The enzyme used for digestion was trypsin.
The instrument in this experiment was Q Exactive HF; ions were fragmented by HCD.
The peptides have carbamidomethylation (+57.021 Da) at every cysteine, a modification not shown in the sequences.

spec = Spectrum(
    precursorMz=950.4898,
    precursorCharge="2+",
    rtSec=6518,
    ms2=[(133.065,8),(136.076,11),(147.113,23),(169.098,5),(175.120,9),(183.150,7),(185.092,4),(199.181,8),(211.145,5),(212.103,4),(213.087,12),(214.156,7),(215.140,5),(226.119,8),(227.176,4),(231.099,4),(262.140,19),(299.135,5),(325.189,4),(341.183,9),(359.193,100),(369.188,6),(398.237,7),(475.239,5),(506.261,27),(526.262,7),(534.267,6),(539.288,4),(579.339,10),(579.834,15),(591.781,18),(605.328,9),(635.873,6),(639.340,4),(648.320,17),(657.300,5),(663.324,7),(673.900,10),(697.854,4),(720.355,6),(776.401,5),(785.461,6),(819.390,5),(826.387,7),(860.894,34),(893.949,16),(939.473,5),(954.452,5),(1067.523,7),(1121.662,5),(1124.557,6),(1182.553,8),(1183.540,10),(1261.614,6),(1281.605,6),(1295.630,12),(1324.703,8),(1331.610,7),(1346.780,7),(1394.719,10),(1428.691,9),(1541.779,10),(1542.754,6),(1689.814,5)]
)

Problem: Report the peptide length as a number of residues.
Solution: 17 residues long.

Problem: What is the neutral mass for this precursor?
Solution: The expression (m/z − 1.00728) × 2 evaluates to 1898.965 Da.

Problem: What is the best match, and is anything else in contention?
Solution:
- IPGGSVQHYQIDVFPDK [0.99]

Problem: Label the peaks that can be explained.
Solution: immonium Y (136.076), y1 (147.113), a2 (183.150), int. PD-28 (185.092), b2 (211.145), int. PGG (212.103), int. PD (213.087), y2 (262.140), int. PGGS (299.135), b4 (325.189), y3-18 (341.183), y3 (359.193), y4 (506.261), int. PGGSVQ (526.262), b10^2+ (534.267), y5 (605.328), b7 (639.340), b12^2+ (648.320), b13^2+ (697.854), y6 (720.355), b8 (776.401), y16^2+ (893.949), b9 (939.473), b10 (1067.523), y9 (1124.557), y10 (1261.614), b12 (1295.630), b13 (1394.719), b14 (1541.779), y15 (1689.814)

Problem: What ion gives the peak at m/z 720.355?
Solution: The peak at m/z 720.355 is y6: the last 6 residues (DVFPDK), charge 1+.

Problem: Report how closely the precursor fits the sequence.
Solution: With a calculated m/z of 950.4836, the error comes to +6.5 ppm.

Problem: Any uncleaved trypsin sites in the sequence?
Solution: No missed sites.

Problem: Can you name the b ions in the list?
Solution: b2, b4, b7, b8, b9, b10, b12, b13 and b14.